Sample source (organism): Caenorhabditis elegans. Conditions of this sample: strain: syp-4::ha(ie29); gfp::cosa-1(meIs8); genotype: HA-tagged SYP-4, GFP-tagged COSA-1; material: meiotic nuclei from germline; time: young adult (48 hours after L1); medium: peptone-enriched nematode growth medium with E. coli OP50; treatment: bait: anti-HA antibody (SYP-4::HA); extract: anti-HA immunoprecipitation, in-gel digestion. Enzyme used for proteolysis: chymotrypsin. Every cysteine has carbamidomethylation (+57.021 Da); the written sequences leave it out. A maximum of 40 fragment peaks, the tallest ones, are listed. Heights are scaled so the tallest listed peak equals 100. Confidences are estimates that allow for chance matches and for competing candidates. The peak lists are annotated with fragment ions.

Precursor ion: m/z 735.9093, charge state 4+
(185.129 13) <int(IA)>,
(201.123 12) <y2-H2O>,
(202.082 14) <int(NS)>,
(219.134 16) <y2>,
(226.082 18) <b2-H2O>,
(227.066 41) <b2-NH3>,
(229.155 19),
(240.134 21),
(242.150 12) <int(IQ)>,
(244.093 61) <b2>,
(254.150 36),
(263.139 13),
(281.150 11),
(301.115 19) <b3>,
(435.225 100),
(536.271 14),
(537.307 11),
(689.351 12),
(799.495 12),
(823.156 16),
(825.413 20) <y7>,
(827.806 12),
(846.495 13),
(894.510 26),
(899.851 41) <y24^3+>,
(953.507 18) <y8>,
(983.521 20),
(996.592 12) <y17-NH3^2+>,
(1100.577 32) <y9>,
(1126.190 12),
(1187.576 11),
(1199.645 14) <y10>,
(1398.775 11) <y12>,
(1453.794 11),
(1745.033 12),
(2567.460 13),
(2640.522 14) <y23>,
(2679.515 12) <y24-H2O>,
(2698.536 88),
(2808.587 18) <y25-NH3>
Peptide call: DQGSSSEKIQKLKIAKVFKNSKYNSL
Probability: 90%
Modified residues: none
Formula: C130H218N36O41
Error: +0.0 ppm
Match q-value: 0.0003
Precursor neutral mass: 2939.608 Da
Residues the ladder does not order: D1-Q2, S4-I14, A15-K16, N20-N24, S25-L26